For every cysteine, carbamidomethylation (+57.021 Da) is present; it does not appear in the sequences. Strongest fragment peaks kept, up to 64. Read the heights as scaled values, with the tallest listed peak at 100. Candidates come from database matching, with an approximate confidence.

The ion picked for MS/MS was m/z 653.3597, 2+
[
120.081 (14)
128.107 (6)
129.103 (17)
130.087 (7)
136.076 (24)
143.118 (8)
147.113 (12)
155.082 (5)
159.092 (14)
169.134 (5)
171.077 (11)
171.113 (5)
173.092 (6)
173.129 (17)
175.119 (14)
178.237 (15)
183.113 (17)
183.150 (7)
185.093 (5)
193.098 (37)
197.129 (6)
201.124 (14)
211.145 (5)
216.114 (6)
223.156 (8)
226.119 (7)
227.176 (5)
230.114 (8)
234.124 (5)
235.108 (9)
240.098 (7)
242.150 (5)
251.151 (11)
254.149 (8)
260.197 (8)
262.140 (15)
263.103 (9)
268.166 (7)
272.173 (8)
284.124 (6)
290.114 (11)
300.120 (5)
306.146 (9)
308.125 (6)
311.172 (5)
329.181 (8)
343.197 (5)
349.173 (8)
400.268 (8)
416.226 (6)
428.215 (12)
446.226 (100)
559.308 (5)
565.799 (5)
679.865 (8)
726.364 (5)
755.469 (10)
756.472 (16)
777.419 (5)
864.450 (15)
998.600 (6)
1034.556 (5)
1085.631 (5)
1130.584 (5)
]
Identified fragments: 147.113 (y1 +K), 262.140 (y2 +D), 349.173 (y3 +S), 446.226 (y4 +P), 559.308 (y5 +I), 777.419 (y7 +FA), 864.450 (y8 +S), 1034.556 (y10 +GI), 201.124 (b2 +VT), 329.181 (b4 +AG), 129.103 (y1-18), 130.087 (y1-17), 428.215 (y4-18), 183.113 (b2-18), 254.149 (b3-18), 311.172 (b4-18), 173.129 (a2), 230.114 (int. TAG), 242.150 (int. AGI), 300.120 (int. PSD), 306.146 (int. SFA), 343.197 (int. TAGI), 120.081 (Imm-F)
Candidates:
#1 VTAGISFAIPSDK, near certain, 99%
Mods: none
Chemical formula: C59H96N14O19
Calculated mass: 1304.6976 Da
Error: +5.5 ppm
Explained intensity: 47%
Bonds covered: 10 of 12
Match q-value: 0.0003
Source protein: Serine protease HTRA1 (HTRA1, Q92743)
Position in protein: 347-359
Species: Homo sapiens
Neutral mass: 1304.705 Da
Stretches of unproven order: V1-T2, F7-A8

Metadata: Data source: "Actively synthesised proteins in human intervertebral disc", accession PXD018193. The biological material was derived from Homo sapiens. Sample conditions: material: nucleus pulposus; treatment: ex vivo explant culture with heavy arginine and lysine in hypoxia (1% oxygen); time: 7 days; medium: arginine- and lysine-free alpha-MEM with 10% dialysed FBS, Arg6 and Lys4. Digested with trypsin. Run on Orbitrap Fusion Lumos, fragmented with HCD.